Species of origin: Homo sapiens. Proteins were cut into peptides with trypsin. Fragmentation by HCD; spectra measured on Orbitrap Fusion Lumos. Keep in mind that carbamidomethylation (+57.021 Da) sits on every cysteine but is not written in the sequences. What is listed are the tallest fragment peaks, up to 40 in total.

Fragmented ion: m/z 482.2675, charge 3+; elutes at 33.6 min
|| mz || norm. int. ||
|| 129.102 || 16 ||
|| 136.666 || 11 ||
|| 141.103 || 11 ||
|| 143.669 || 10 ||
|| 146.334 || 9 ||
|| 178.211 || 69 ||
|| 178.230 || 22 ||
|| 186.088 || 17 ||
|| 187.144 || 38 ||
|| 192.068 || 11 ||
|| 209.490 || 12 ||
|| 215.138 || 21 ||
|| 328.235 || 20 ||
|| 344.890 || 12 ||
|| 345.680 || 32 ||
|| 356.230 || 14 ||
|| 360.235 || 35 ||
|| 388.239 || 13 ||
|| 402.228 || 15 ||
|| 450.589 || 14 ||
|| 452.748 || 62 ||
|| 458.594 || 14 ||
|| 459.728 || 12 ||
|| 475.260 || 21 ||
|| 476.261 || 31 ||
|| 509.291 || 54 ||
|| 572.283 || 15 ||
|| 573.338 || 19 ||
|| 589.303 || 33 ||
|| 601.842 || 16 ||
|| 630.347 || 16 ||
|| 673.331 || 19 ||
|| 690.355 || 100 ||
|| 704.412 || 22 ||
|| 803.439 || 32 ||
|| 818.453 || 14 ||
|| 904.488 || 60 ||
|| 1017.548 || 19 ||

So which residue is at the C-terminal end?
Arginine, R.

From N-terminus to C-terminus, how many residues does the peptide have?
It has 12 residues.

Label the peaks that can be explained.
b2 at 186.088 | int. IT-CO at 187.144 | int. IT at 215.138 | int. K(gg)I-CO at 328.235 | y6 2+ at 345.680 | int. K(gg)I at 356.230 | y3 at 360.235 | y7 2+ at 402.228 | y8 2+ at 452.748 | y4 at 475.260 | parent-H2O 3+ at 476.261 | y9 2+ at 509.291 | y5-NH3 at 572.283 | y5 at 589.303 | y6-NH3 at 673.331 | y6 at 690.355 | y7 at 803.439 | y8 at 904.488

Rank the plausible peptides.
ANK(gg)ITITNDKGR [very strong]